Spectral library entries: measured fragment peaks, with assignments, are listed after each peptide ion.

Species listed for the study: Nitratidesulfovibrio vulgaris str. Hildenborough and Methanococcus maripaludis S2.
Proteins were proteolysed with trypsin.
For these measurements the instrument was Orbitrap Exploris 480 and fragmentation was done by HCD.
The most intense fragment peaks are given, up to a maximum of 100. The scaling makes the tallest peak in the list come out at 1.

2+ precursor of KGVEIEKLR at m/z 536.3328
101.108;0.06 "a1"
102.056;0.02 "imm E"
104.844;0.03
110.072;0.08
112.088;0.03 "imm R-NH3"
129.103;0.65 "int(GV-CO)"
130.087;0.03
147.114;0.05
157.098;0.02 "int(GV)"
157.134;0.06
158.093;0.04 "y1-NH3"
159.077;0.02
166.062;0.07
169.098;0.06 "b2-NH3"
175.120;0.33 "y1"
183.151;0.02
185.129;0.08
186.124;0.07 "b2"
223.156;0.07
234.124;0.09
240.136;0.05
251.151;0.56
255.147;0.02
256.167;0.11
257.200;0.03 "a3"
258.153;0.05
259.141;0.06
267.184;0.03 "b3-H2O"
268.167;0.03 "b3-NH3"
272.173;0.69
285.193;0.09 "b3"
286.143;0.03 "int(GVE)"
288.203;0.03 "y2"
341.257;0.04
351.206;0.02
355.236;0.03
364.237;0.13
369.253;0.03
385.233;0.03 "y6-H2O^2+"
394.237;0.03 "y6^2+"
396.229;0.03 "b4-H2O"
397.209;0.03 "b4-NH3"
400.693;0.03
414.236;0.06 "b4"
416.300;0.12 "y3"
421.258;0.10
423.201;0.21
430.232;0.03
434.240;0.02
443.772;0.09 "y7^2+"
457.239;0.04
471.753;0.04
472.285;0.20 "y8^2+"
480.279;0.02
482.748;0.02
485.752;0.03
491.752;0.08
492.246;0.03
499.328;0.03
500.760;0.04
508.290;0.03
513.271;0.08
518.260;0.05
519.305;0.08
522.282;0.04
527.271;0.17
527.330;0.08 "parent-H2O^2+"
527.825;0.50
545.343;0.19 "y4"
557.261;0.03
602.332;0.04
603.333;0.04
614.350;0.02
615.366;0.03
656.365;0.03 "b6"
658.428;0.31 "y5"
672.290;0.11
685.388;0.02
686.416;0.03
696.441;0.03
701.399;0.06
702.399;0.09
743.370;0.02
769.462;0.04 "y6-H2O"
781.466;0.02
784.460;0.03 "b7"
787.471;0.45 "y6"
796.514;0.03
798.478;0.07
799.480;0.22
814.405;0.10
815.464;0.03
831.463;0.03
879.536;0.02 "b8-H2O"
886.538;0.26 "y7"
897.560;0.04
926.543;0.05 "y8-NH3"
943.563;1.00 "y8"
953.552;0.03
957.551;0.03
Probability: 99%

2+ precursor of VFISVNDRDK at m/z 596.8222
104.053;0.02
105.170;0.02
110.072;0.06
120.081;0.27 "imm F"
129.103;0.24 "y1-H2O"
130.087;0.04 "y1-NH3"
136.076;0.02
147.113;0.08 "y1"
173.129;0.02 "int(IS-CO)"
175.120;0.02
187.108;0.05 "int(SV)"
201.124;0.04 "int(IS)"
217.137;0.02
219.150;0.55 "a2"
228.173;0.01
233.166;0.08 "int(FI-CO)"
244.166;0.01
247.145;0.54 "b2"
249.163;0.01
260.198;0.01
261.161;0.03 "int(FI)"
282.184;0.01
315.209;0.01
330.184;0.01 "int(FIS-H2O)"
348.193;0.02 "int(FIS)"
360.230;0.04 "b3"
373.695;0.03 "y6^2+"
379.204;0.02
415.237;0.01
417.211;0.11 "y7^2+"
418.243;0.08 "y3"
429.251;0.04 "b4-H2O"
447.262;0.02 "b4"
456.287;0.01
457.283;0.01
464.750;0.01 "y8-H2O^2+"
465.244;0.01 "y8-NH3^2+"
473.753;0.28 "y8^2+"
480.291;0.01
488.804;0.02
489.301;0.08
519.218;0.01
533.269;0.04 "y4"
538.284;0.02 "y9-H2O^2+"
538.839;0.06
547.288;0.20 "y9^2+"
565.324;0.01
572.287;0.02
579.295;0.01
581.324;0.02
587.350;0.02
587.832;0.04
588.804;0.02
618.289;0.02
621.386;0.01
629.303;0.02 "y5-H2O"
630.289;0.02 "y5-NH3"
647.314;0.21 "y5"
685.369;0.01
687.307;0.02
703.381;0.01
705.320;0.07
710.367;0.02
728.377;0.01 "y6-H2O"
729.369;0.01
735.407;0.02
736.417;0.04
746.382;0.21 "y6"
800.397;0.02
813.490;0.01
815.403;0.05 "y7-H2O"
816.391;0.06 "y7-NH3"
818.402;0.06
821.411;0.01
831.489;0.01
833.250;0.02
833.414;1.00 "y7"
848.497;0.03
849.497;0.08
859.435;0.01
928.487;0.04 "y8-H2O"
929.483;0.05
944.532;0.01
946.499;0.70 "y8"
949.510;0.02
977.593;0.03
1046.534;0.02 "b9"
1064.550;0.02
1093.568;0.10 "y9"
Probability: 99%

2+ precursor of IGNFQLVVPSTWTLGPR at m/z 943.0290
101.072;0.03 "imm Q"
102.057;0.02
104.054;0.03
104.776;0.03
104.786;0.05
104.832;0.02
104.842;0.03
110.072;0.04
112.732;0.02
120.081;0.08 "imm F"
129.103;0.15
136.076;0.15
147.114;0.02
157.135;0.03
171.116;0.03 "b2"
175.120;0.06 "y1"
183.150;0.03
185.130;0.03
185.167;0.02
197.131;0.02 "int(VP)"
199.183;0.02
200.143;0.02
201.127;0.02
211.145;0.04
212.106;0.02
215.142;0.02 "int(TL)"
228.138;0.02
235.111;0.02
240.138;0.02
242.153;0.03 "int(QL)"
276.135;0.04 "int(FQ)"
285.157;0.10 "b3"
288.122;0.03
288.204;0.06
319.141;0.03 "int(GNF)"
329.194;0.03 "y3"
387.205;0.03
389.221;0.03 "int(FQL)"
404.231;0.06 "a4"
430.175;0.03
432.225;0.06 "b4"
447.202;0.03 "int(GNFQ)"
449.252;0.02
498.230;0.04
515.263;0.03
526.223;0.04
532.293;0.02 "a5"
543.254;0.09 "b5-NH3"
560.285;0.10 "b5"
611.326;0.02
614.335;0.03
625.313;0.02
628.352;0.03
639.318;0.02
642.325;0.08
645.373;0.02 "a6"
656.342;0.09 "b6-NH3"
659.356;0.06
660.383;0.06
673.374;0.07 "b6"
727.418;0.04 "y13^2+"
738.389;0.02
741.399;0.03
744.431;0.02
755.414;0.09 "b7-NH3"
758.422;0.03
772.444;0.06 "b7"
826.472;0.02
854.480;0.05 "b8-NH3"
871.500;0.03 "b8"
917.500;0.04 "y8"
925.484;0.03
933.491;0.02
934.029;0.07 "parent-H2O^2+"
934.515;0.06 "parent-NH3^2+"
938.934;0.06
958.491;0.02
989.462;0.04
997.528;0.02 "y9-NH3"
1010.504;0.02
1014.542;1.00 "y9"
1032.521;0.02
1094.530;0.06
1095.552;0.02
1113.610;0.52 "y10"
1158.051;0.03
1158.603;0.03
1176.078;0.02
1176.583;0.04
1212.680;0.42 "y11"
1214.618;0.02
1229.648;0.02
1325.763;0.23 "y12"
1360.651;0.02
1384.742;0.02
1425.689;0.02
1436.792;0.02 "y13-NH3"
1453.823;0.08 "y13"
1454.800;0.04
1597.838;0.03
Probability: 99%